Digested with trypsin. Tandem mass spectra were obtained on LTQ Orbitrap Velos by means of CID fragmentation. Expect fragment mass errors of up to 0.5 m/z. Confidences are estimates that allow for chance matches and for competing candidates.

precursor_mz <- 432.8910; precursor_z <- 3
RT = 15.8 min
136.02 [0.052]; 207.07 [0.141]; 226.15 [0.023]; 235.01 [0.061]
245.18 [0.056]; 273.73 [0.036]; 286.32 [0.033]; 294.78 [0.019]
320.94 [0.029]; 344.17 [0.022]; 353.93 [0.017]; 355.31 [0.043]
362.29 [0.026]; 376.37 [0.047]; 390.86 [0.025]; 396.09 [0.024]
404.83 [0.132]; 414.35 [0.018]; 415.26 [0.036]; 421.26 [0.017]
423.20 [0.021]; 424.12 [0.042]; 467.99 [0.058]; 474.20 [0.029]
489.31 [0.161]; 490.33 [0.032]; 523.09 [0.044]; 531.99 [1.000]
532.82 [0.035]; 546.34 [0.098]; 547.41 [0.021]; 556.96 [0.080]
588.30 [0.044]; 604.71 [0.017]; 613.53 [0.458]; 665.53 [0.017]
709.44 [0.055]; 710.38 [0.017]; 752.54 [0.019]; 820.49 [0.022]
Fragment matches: 489.31 [y5] | 245.18 [y5^2] | 546.34 [y6] | 273.73 [y6^2] | 709.44 [y7] | 355.31 [y7^2] | 467.99 [y9^2] | 531.99 [y10^2] | 613.53 [y11^2] | 235.01 [b2] | 588.30 [b5] | 376.37 [b6^2] | 404.83 [b7^2] | 207.07 [a2] | 136.02 [imm(Y)] | 490.33 [y5+i] | 547.41 [y6+i] | 710.38 [y7+i]
Match: AYKPQYGPGTSK
Probability: 0.99
Chemical formula: C59H89N15O18 | Calculated mass: 1295.6510 Da | Backbone bonds with an ion: 6 of 11 | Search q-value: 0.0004 | Observed mass: 1295.651 Da | Order not shown by the fragments: P4-Q5, P8-K12